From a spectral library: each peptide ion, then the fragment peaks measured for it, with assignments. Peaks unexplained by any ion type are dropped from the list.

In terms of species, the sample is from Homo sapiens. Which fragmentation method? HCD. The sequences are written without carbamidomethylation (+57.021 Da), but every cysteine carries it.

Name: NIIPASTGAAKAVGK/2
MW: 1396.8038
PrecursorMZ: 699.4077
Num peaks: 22
129.1020 14 y1-H2O
141.1014 18 int. PA-CO
169.0963 23 int. PA
200.1385 450 a2
204.1338 24 y2
228.1333 780 b2
256.1260 15 int. PAS
313.2211 10 a3
341.2167 187 b3
445.2585 13 y10 2+
502.3354 13 y5
520.2968 23 y12-H2O 2+
529.3016 416 y12 2+
573.3688 12 y6
585.8433 146 y13 2+
701.4291 35 y8
802.4761 32 y9
889.5076 67 y10
960.5427 44 y11
1039.5851 37 y12-H2O
1057.5950 999 y12
1170.6774 69 y13
ID confidence: 0.99

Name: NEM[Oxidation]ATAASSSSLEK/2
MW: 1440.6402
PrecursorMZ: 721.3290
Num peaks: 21
102.0549 97 immonium E
129.1021 127 y1-H2O
147.1125 340 y1
216.0975 308 a2
219.0787 130 int. M[Oxidation]A
226.0811 146 b2-H2O
244.0914 498 b2
258.1450 315 y2-H2O
276.1551 394 y2
327.1272 112 b3-CH4SO
391.1264 721 b3
462.1653 129 b4
476.2708 96 y4
650.3313 122 y6
689.3237 274 parent-CH4SO 2+
737.3652 620 y7
808.4014 653 y8
879.4380 897 y9
980.4861 999 y10
1051.5259 756 y11
1198.5579 104 y12
ID confidence: 0.99

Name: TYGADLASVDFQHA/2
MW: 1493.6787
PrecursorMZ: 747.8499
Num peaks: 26
101.0719 69 immonium Q
110.0720 193 immonium H
120.0815 256 immonium F
136.0764 268 immonium Y
159.0768 50 int. AS
159.1128 47 int. SV-CO
169.0990 47 int. SV-H2O
187.1075 46 int. SV
201.1237 75 int. DL-CO
227.1151 292 y2
229.1187 57 int. DL
237.1244 999 a2
244.0942 72 int. GAD
265.1194 314 b2
322.1410 290 b3
338.1484 48 y3-NH3
490.1954 75 b5-H2O
502.2366 150 y4
508.2049 54 b5
617.2717 152 y5
716.3448 54 y6
803.3658 295 y7
874.4070 434 y8
987.4913 223 y9
1102.5083 180 y10
1230.5724 262 y12
ID confidence: 0.99

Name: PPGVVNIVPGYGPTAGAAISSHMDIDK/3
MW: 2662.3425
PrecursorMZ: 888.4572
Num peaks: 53
127.0869 50 int. PG-CO
129.1026 110 y1-H2O
130.0863 77 y1-NH3
136.0761 161 immonium Y
147.1130 158 y1
155.0818 128 int. PG
171.1130 94 int. PT-CO
181.0974 130 int. PT-H2O
199.1081 60 int. PT
228.1352 40 int. NI
238.1188 209 int. GPT-H2O
252.1355 65 b3
256.1293 105 int. GPT
262.1400 134 y2
318.1463 53 int. PGY
323.2086 40 a4
327.1669 66 int. GPTA
351.2032 146 b4
375.1669 179 int. PGYG
375.2233 60 y3
450.2707 120 b5
490.2533 65 y4
523.2533 40 y9 2+
558.7722 47 y10 2+
564.3184 119 b6
573.2683 72 int. PGYGPT
594.2925 47 y11 2+
621.2850 85 y5
622.8038 47 y12 2+
649.4052 55 a7
658.3167 85 y13 2+
677.3978 306 b7
748.4677 74 a8
757.3681 183 y15 2+
758.3549 131 y6
776.4664 999 b8
785.8831 62 y16 2+
845.3843 93 y7
882.4517 92 parent-H2O 3+
930.5434 132 b10
932.4105 328 y8
935.4399 54 y19-H2O 2+
944.4503 257 y19 2+
1045.5002 203 y9
1093.6023 250 b11
1098.5126 42 y10-H2O
1116.5336 241 y10
1150.6279 344 b12
1187.5719 127 y11
1244.5928 420 y12
1315.6302 164 y13
1416.6693 59 y14
1513.7380 70 y15
ID confidence: 0.99